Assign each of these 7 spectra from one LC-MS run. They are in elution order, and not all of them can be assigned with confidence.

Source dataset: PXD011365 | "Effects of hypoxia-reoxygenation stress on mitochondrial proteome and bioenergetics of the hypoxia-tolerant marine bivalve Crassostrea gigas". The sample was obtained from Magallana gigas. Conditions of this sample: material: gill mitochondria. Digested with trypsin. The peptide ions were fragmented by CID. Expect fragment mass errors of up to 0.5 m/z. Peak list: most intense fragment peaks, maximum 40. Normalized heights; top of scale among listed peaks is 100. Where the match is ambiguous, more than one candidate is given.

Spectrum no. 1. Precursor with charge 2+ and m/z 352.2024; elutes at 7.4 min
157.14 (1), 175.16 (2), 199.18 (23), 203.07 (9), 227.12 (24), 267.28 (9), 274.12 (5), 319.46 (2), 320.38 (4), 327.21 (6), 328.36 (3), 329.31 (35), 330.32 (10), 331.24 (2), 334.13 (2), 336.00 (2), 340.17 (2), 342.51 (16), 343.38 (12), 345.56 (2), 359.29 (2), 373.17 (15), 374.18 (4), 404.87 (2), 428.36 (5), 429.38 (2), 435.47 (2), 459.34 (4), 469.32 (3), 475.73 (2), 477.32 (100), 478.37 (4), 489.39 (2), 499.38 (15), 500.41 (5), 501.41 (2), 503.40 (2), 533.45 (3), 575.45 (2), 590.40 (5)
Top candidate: ITDVAGK - tentative; else TVELGGK - doubtful
Fragment ions for the first candidate:
157.14 1 ?
175.16 2 ?
199.18 23 ?
203.07 9 ?
227.12 24 ?
267.28 9 ?
274.12 5 ?
319.46 2 ?
320.38 4 ?
327.21 6 ?
328.36 3 ?
329.31 35 ?
330.32 10 ?
331.24 2 ?
334.13 2 ?
336.00 2 ?
340.17 2 ?
342.51 16 ?
343.38 12 ?
345.56 2 ?
359.29 2 ?
373.17 15 ?
374.18 4 ?
404.87 2 ?
428.36 5 ?
429.38 2 ?
435.47 2 ?
459.34 4 ?
469.32 3 ?
475.73 2 ?
477.32 100 ?
478.37 4 ?
489.39 2 y5
499.38 15 ?
500.41 5 ?
501.41 2 ?
503.40 2 ?
533.45 3 ?
575.45 2 ?
590.40 5 y6

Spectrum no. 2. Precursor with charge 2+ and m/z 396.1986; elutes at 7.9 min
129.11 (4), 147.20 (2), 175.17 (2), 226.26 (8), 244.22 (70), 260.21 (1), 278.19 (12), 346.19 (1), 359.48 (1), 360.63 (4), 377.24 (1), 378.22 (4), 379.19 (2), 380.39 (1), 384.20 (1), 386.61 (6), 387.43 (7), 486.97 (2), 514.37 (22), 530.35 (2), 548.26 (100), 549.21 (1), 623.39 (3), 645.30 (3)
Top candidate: APYTDPK - fairly confident
Fragment ions:
129.11 4 y1-H2O
147.20 2 y1
175.17 2 ?
226.26 8 y2-H2O
244.22 70 y2
260.21 1 ?
278.19 12 ?
346.19 1 ?
359.48 1 ?
360.63 4 y6(2+)
377.24 1 ?
378.22 4 ?
379.19 2 ?
380.39 1 ?
384.20 1 ?
386.61 6 ?
387.43 7 precursor-H2O(2+)
486.97 2 ?
514.37 22 ?
530.35 2 b5-H2O
548.26 100 b5
549.21 1 b5 M+1
623.39 3 y5
645.30 3 b6

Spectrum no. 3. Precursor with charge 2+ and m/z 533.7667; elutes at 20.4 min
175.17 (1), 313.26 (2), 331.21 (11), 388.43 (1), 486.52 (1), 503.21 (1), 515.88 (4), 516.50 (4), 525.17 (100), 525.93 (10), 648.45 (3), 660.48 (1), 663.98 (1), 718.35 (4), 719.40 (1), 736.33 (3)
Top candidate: QYDITDRR - leaning
Fragment ions:
175.17 1 y1
313.26 2 y2-H2O
331.21 11 y2
388.43 1 ?
486.52 1 ?
503.21 1 ?
515.88 4 ?
516.50 4 ?
525.17 100 precursor-H2O(2+)
525.93 10 ?
648.45 3 ?
660.48 1 ?
663.98 1 ?
718.35 4 b6-H2O
719.40 1 ?
736.33 3 b6

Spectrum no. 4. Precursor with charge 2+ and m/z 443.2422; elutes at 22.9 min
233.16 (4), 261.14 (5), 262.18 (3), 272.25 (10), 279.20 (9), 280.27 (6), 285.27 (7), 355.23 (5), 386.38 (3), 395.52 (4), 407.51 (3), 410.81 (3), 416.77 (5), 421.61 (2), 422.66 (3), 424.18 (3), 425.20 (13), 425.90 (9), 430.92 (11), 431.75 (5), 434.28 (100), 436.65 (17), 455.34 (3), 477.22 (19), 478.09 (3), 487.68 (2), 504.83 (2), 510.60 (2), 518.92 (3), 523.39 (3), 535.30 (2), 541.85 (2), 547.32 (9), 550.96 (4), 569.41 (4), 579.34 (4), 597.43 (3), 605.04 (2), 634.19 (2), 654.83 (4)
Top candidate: unknown

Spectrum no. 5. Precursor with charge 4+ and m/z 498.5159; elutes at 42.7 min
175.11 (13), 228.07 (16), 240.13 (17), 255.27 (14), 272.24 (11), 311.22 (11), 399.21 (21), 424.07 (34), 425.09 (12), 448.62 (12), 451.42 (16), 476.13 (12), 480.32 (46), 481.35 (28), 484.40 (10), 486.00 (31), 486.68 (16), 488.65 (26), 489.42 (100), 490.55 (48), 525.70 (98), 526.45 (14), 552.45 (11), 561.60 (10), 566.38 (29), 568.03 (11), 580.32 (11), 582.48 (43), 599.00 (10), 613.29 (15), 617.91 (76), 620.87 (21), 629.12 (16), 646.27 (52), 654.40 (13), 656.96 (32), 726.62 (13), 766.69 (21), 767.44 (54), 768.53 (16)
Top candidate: VKQEKSTDNNFEIITPK - tentative
Fragment ions:
175.11 13 ?
228.07 16 b2
240.13 17 ?
255.27 14 ?
272.24 11 ?
311.22 11 ?
399.21 21 ?
424.07 34 ?
425.09 12 ?
448.62 12 ?
451.42 16 ?
476.13 12 ?
480.32 46 ?
481.35 28 ?
484.40 10 ?
486.00 31 ?
486.68 16 ?
488.65 26 ?
489.42 100 ?
490.55 48 ?
525.70 98 ?
526.45 14 ?
552.45 11 ?
561.60 10 ?
566.38 29 ?
568.03 11 ?
580.32 11 ?
582.48 43 ?
599.00 10 ?
613.29 15 b5
617.91 76 ?
620.87 21 ?
629.12 16 ?
646.27 52 b11(2+) or y11(2+)
654.40 13 ?
656.96 32 ?
726.62 13 ?
766.69 21 ?
767.44 54 b13(2+)
768.53 16 ?

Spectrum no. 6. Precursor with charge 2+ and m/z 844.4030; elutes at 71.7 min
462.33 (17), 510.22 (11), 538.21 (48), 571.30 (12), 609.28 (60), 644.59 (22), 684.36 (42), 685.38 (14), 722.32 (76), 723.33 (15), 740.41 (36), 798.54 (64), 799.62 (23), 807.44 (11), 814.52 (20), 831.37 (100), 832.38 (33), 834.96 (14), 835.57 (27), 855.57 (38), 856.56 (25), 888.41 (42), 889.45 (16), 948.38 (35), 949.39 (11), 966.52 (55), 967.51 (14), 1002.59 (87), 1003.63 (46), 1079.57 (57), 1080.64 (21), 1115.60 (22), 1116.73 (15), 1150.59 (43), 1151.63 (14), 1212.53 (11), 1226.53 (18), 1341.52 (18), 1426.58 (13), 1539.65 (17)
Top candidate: unknown

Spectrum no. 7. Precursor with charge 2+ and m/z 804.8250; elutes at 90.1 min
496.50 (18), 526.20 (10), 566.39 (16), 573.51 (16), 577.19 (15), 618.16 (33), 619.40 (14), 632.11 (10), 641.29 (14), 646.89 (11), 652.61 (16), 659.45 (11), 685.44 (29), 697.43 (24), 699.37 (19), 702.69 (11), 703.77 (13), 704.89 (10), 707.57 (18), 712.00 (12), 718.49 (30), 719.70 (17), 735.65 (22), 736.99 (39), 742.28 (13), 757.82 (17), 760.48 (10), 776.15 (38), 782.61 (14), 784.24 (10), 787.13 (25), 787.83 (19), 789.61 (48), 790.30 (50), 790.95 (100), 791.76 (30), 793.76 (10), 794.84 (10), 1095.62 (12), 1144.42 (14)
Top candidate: unidentified